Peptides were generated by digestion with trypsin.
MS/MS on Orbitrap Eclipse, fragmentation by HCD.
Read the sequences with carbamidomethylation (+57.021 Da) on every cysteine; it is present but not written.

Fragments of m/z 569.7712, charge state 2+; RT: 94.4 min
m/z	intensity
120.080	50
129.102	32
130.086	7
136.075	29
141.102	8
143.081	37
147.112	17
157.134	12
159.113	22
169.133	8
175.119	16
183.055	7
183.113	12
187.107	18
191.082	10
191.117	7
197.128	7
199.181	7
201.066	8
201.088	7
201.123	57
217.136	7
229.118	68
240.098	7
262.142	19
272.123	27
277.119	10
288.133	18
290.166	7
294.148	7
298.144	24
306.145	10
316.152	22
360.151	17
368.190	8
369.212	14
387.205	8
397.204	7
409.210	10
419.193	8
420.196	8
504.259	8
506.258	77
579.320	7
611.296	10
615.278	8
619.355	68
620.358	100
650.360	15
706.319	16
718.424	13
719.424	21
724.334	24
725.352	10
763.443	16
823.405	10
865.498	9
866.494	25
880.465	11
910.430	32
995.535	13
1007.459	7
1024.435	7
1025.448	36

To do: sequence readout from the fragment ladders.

Since the precursor at m/z 569.7712 has charge 2+, its neutral mass is 1137.528 Da.

Reading from the C-terminal end, the y series starts at water plus a proton (19.018):
y1 147.112: +128.094 = K
y2 262.142: +115.030 = D
y3 409.210: +147.068 = F
y4 506.258: +97.048 = P
y? 724.334: +218.076 = a mass that would fit A + M(+15.99), or M + S
y? 823.405: +99.071 = V
y? 910.430: +87.025 = S
y? 1025.448: +115.018 = D
Gap from the last y ion to MH+: 113.09 = L/I

b ions read from the N-terminal end; the starting point is a proton (1.007):
b2 229.118: +228.111 = a mass that would fit D + L/I, or E + V, or M + P
b3 316.152: +87.034 = S

That gives LDSV[218.076]PFDK; these steps do not settle the rest. Leu and Ile weigh the same, so both are written L.

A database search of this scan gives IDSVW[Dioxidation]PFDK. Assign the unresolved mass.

W[Dioxidation] accounts for the 218.076 gap (calc. 218.069).
The whole peptide comes to 1137.534 Da, against 1137.528 measured.

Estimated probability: 90%
Peak annotations:
- y_1, 147.112
- y_2, 262.142
- y_3, 409.210
- y_4, 506.258
- y_5, 724.334
- y_6, 823.405
- y_7, 910.430
- y_8, 1025.448
- b_2, 229.118
- b_3, 316.152
- y_1-H2O, 129.102
- y_1-NH3, 130.086
- y_5-H2O, 706.319
- y_8-H2O, 1007.459
- b_3-H2O, 298.144
- b_4-H2O, 397.204
- b_5-H2O, 615.278
- a_2, 201.123
- int(SV-CO), 159.113
- int(SV), 187.107
- imm(F), 120.080